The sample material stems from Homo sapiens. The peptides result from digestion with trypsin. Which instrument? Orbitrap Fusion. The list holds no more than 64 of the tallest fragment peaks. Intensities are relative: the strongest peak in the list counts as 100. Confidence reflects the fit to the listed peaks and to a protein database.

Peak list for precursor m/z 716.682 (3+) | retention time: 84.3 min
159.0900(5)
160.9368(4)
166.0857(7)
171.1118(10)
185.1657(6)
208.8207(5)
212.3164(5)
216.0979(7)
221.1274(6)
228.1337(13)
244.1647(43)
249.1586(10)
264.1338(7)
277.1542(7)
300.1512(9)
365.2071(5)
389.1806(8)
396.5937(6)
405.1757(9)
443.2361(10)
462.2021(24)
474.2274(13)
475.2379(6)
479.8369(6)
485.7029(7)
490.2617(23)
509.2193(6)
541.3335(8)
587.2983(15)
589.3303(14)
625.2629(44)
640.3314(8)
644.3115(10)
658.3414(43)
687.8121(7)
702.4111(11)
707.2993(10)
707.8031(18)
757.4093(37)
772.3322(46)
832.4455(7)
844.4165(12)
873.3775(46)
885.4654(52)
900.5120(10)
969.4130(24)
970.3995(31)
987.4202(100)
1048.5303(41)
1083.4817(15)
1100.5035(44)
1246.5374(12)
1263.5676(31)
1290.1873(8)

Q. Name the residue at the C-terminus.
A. K = lysine.

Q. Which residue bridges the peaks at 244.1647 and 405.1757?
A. Subtraction gives 161.0110, which matches the residue mass of cysteine (C) with carboxymethylation (161.0147).

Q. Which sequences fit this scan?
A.
1) TDKELAVQYLNTFYGC[Carboxymethyl]PK (0.99)

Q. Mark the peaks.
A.
244.1647 → y2
405.1757 → y3
462.2021 → y4
625.2629 → y5
772.3322 → y6
873.3775 → y7
987.4202 → y8
1100.5035 → y9
1263.5676 → y10
587.2983 → b5
658.3414 → b6
757.4093 → b7
885.4654 → b8
443.2361 → b8^2
1048.5303 → b9
969.4130 → y8-H2O
970.3995 → y8-NH3
485.7029 → y8-NH3^2
1083.4817 → y9-NH3
1246.5374 → y10-NH3
640.3314 → b6-H2O
171.1118 → internal-AV
216.0979 → internal-NT
228.1337 → internal-VQ
249.1586 → internal-YL-CO
277.1542 → internal-YL

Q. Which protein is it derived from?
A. 72 kDa type IV collagenase (MMP2, P08253), residues 45 to 62.

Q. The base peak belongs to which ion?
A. m/z 987.4202 = y8; the last 8 residues (NTFYGCPK), charge 1+.